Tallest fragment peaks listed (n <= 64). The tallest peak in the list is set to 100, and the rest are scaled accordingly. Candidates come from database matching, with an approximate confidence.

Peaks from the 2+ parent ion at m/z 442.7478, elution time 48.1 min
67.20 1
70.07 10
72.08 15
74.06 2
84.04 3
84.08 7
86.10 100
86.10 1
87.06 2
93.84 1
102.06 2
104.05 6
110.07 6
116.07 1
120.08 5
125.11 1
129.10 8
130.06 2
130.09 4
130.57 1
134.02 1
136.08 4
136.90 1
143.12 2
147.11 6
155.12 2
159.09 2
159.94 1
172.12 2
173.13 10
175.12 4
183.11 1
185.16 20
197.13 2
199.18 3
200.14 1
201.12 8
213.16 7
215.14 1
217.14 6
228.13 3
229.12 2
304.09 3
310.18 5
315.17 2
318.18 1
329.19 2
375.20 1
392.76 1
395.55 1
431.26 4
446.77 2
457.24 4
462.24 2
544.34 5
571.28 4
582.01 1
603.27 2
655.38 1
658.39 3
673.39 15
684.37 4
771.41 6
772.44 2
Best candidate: LSLNFYK
Est. probability: 99%
Modifications: none | Share of listed intensity explained: 54%
Identified fragments:
86.10	immonium L/I
173.13	a2
129.10	y1-H2O
201.12	b2
84.08	immonium K-NH3
147.11	y1
771.41	y6
120.08	immonium F
310.18	y2
136.08	immonium Y
130.09	y1-NH3
684.37	y5
457.24	y3
571.28	y4
228.13	internal LN
315.17	internal SLN
87.06	immonium N
375.20	internal LNF
200.14	internal LN-CO
183.11	b2-H2O

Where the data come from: Species: Maribacter sp. MAR_2009_72. Sample conditions: strain: MAR_2009_72 (DSM 29384); material: cells; medium: HaHa_100V with 0.3 g/L casamino acids; treatment: galactose; dose: 2 g/L; time: harvest at OD600 0.25. The proteins were cleaved with trypsin. Mass spectrometer: Q Exactive HF. Fragmentation method: HCD.